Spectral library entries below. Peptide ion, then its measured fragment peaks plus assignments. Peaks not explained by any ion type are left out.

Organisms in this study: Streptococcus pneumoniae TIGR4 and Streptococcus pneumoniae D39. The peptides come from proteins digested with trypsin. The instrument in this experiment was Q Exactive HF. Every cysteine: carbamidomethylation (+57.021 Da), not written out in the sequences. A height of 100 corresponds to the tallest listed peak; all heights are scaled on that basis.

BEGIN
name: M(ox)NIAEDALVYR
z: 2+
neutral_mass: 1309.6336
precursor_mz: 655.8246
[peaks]
Mz 136.076; i 60; ion Y immonium
Mz 175.118; i 45; ion y(1)
Mz 198.087; i 22; ion b(2)-CH4SO
Mz 245.060; i 26; ion b(2)-NH3
Mz 262.086; i 82; ion b(2)
Mz 311.172; i 37; ion b(3)-CH4SO
Mz 375.171; i 53; ion b(3)
Mz 621.375; i 71; ion y(5)
Mz 736.396; i 42; ion y(6)
Mz 865.443; i 38; ion y(7)
Mz 936.480; i 100; ion y(8)
Mz 1049.545; i 34; ion y(9)
END
Probability correct: 0.99

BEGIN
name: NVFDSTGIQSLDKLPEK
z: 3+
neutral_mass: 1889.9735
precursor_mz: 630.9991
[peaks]
Mz 130.085; i 7; ion y(1)-NH3
Mz 147.112; i 12; ion y(1)
Mz 186.123; i 100; ion a(2)
Mz 187.124; i 7; ion a(2) isotope
Mz 199.106; i 5; ion internal PE-CO
Mz 214.119; i 17; ion b(2)
Mz 227.100; i 12; ion internal PE
Mz 235.105; i 6; ion internal FD-CO
Mz 258.142; i 4; ion y(2)-H2O
Mz 263.104; i 14; ion internal FD
Mz 276.157; i 5; ion y(2)
Mz 355.191; i 6; ion y(3)-H2O
Mz 373.207; i 55; ion y(3)
Mz 486.295; i 11; ion y(4)
Mz 614.376; i 12; ion y(5)
Mz 708.386; i 6; ion y(13)^2+
Mz 729.401; i 8; ion y(6)
Mz 839.425; i 5; ion y(15)^2+
Mz 842.500; i 5; ion y(7)
Mz 929.527; i 16; ion y(8)
Mz 1039.562; i 4; ion y(9)-H2O
Mz 1057.577; i 8; ion y(9)
Mz 1227.672; i 5; ion y(11)
END
Probability correct: 0.99

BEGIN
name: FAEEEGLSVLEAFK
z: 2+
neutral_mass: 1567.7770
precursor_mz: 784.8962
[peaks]
Mz 120.081; i 100; ion F immonium
Mz 129.102; i 15; ion y(1)-H2O
Mz 147.112; i 14; ion y(1)
Mz 191.118; i 58; ion a(2)
Mz 201.087; i 17; ion internal AE
Mz 219.112; i 45; ion b(2)
Mz 231.098; i 10; ion internal EE-CO
Mz 241.082; i 22; ion internal EE-H2O
Mz 259.091; i 17; ion internal EE
Mz 294.181; i 11; ion y(2)
Mz 314.173; i 9; ion internal LEA
Mz 348.155; i 11; ion b(3)
Mz 365.220; i 21; ion y(3)
Mz 494.262; i 24; ion y(4)
Mz 607.349; i 20; ion y(5)
Mz 706.407; i 10; ion y(6)
Mz 793.447; i 30; ion y(7)
Mz 963.556; i 26; ion y(9)
Mz 1092.578; i 16; ion y(10)
END
Probability correct: 0.99

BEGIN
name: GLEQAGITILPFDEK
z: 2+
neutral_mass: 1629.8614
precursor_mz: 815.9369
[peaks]
Mz 129.102; i 15; ion y(1)-H2O
Mz 143.118; i 33; ion a(2)
Mz 147.112; i 15; ion y(1)
Mz 171.113; i 25; ion b(2)
Mz 276.154; i 19; ion y(2)
Mz 391.181; i 18; ion y(3)
Mz 635.302; i 100; ion y(5)
Mz 748.393; i 20; ion y(6)
Mz 962.536; i 16; ion y(8)
END
Probability correct: 0.99

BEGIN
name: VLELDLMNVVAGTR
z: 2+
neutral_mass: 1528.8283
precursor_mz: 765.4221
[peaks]
Mz 185.165; i 100; ion a(2)
Mz 215.137; i 19; ion internal LE-CO
Mz 243.135; i 19; ion internal LE
Mz 342.204; i 33; ion b(3)
Mz 404.231; i 32; ion y(4)
Mz 503.297; i 34; ion y(5)
Mz 716.402; i 62; ion y(7)
Mz 847.438; i 56; ion y(8)
Mz 960.531; i 51; ion y(9)
Mz 1075.549; i 68; ion y(10)
Mz 1188.635; i 47; ion y(11)
Mz 1317.662; i 21; ion y(12)
END
Probability correct: 0.99